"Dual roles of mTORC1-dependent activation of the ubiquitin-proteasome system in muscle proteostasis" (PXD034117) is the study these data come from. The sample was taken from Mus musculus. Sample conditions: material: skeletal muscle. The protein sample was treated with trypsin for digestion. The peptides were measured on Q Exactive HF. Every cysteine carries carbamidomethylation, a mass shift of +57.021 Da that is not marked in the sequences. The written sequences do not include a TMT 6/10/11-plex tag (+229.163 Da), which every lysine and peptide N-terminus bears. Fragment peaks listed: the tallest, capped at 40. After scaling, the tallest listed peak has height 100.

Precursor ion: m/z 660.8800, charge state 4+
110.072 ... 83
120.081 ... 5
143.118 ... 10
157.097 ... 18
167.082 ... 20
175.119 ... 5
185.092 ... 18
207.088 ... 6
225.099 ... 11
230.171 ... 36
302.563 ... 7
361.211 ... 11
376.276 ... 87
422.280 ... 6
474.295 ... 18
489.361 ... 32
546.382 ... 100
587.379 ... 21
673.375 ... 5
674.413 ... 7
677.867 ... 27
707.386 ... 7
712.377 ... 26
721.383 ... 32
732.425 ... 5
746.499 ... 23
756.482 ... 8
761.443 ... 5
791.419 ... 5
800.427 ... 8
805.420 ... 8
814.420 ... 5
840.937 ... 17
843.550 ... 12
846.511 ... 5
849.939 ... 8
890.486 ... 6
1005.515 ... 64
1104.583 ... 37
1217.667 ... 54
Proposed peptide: MLISSEDVLHSWAVPSLGLK
Match confidence: firm, 99%
PTMs: only the fixed ones; Theoretical neutral mass: 2639.4762 Da; Precursor error: +5.5 ppm; Share of listed intensity explained: 92%; Order taken from the database: S16-L17
Fragment annotation:
mz,ion
546.382,y3+
376.276,y1+
110.072,imm(H)
1005.515,b7+
1217.667,b9+
1104.583,b8+
230.171,intact tag
489.361,y2+
721.383,b11++
677.867,b10++
712.377,b11-H2O++
746.499,y5+
587.379,b3+
167.082,internal-PS-H2O
474.295,b2+
157.097,internal-PS-CO
185.092,internal-PS
840.937,b13-H2O++
843.550,y6+
225.099,internal-HS
361.211,b1+
805.420,b12-H2O++
849.939,b13++
674.413,b4+
422.280,y6++
890.486,b6+
207.088,internal-HS-H2O
814.420,b12++
761.443,b5+